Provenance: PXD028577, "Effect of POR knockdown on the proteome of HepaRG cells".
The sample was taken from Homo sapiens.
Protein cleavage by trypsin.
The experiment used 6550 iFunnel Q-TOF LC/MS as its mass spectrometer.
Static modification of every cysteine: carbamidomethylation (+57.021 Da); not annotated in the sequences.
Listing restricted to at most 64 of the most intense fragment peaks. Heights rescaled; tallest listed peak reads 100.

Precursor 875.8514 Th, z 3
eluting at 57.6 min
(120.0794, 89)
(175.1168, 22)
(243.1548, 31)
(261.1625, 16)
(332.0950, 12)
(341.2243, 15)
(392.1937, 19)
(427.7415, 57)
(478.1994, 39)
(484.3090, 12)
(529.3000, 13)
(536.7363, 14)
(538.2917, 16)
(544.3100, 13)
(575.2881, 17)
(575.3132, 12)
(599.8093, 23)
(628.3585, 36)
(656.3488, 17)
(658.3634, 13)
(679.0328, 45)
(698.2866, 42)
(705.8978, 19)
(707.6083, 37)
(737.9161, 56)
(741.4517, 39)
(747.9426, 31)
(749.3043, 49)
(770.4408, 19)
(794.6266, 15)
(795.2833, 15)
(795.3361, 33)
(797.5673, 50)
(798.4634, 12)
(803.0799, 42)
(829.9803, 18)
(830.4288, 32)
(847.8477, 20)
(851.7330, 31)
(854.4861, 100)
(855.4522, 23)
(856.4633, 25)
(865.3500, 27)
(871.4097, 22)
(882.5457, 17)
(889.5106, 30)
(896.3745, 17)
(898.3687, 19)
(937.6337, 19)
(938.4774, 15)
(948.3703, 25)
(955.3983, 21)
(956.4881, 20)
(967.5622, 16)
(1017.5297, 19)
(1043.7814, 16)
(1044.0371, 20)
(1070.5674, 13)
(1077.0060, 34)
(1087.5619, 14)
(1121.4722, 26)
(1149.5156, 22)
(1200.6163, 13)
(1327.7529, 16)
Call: SGLTGLVIGGLYPVFLAIPVNGGLAAR
Confidence: 90%
Mods: none
Chemical formula: C123H201N31O32
Calculated mass: 2624.5054 Da
Bonds covered: 11 of 26
From protein: Transmembrane protein 126A (TMEM126A, Q9H061)
Residues: 106-132
Observed mass: 2624.532 Da
Ion assignments: immonium F at 120.0794 | y1 at 175.1168 | y9++ at 427.7415 | b6 at 529.3000 | int(PVNGGL) at 538.2917 | y6 at 544.3100 | b7 at 628.3585 | y7 at 658.3634 | b8 at 741.4517 | y15++ at 747.9426 | b9 at 798.4634 | y9 at 854.4861 | y10 at 967.5622 | b14 at 1327.7529